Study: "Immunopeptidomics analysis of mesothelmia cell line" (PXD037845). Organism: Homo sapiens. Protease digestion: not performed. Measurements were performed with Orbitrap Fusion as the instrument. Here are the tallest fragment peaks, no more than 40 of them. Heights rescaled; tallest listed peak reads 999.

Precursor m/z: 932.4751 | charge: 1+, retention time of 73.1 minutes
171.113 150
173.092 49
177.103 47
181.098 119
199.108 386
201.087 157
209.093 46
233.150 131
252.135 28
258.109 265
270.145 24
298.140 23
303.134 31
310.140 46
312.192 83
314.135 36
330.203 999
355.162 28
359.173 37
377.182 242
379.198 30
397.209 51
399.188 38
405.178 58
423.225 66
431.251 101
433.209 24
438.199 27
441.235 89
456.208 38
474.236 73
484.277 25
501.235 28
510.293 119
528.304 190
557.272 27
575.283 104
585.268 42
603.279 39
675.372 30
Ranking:
  AEGFPTPTI, probability 99%
PTMs: none | Elemental formula: C43H65N9O14 | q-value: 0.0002 | Protein match: Neural cell adhesion molecule L1 (L1CAM, P32004) | Position in protein: 266-274 | Species: Homo sapiens | Neutral mass: 931.468 Da
Ions assigned:
171.113 150 int(PT-28)
173.092 49 a2
177.103 47 none
181.098 119 int(PT-18)
199.108 386 int(PT)
201.087 157 b2
209.093 46 none
233.150 131 y2
252.135 28 none
258.109 265 b3
270.145 24 none
298.140 23 none
303.134 31 none
310.140 46 none
312.192 83 y3-18
314.135 36 none
330.203 999 y3
355.162 28 none
359.173 37 none
377.182 242 a4
379.198 30 none
397.209 51 int(PTPT)
399.188 38 none
405.178 58 b4
423.225 66 none
431.251 101 y4
433.209 24 none
438.199 27 none
441.235 89 none
456.208 38 none
474.236 73 none
484.277 25 none
501.235 28 none
510.293 119 y5-18
528.304 190 y5
557.272 27 none
575.283 104 a6
585.268 42 b6-18
603.279 39 b6
675.372 30 y6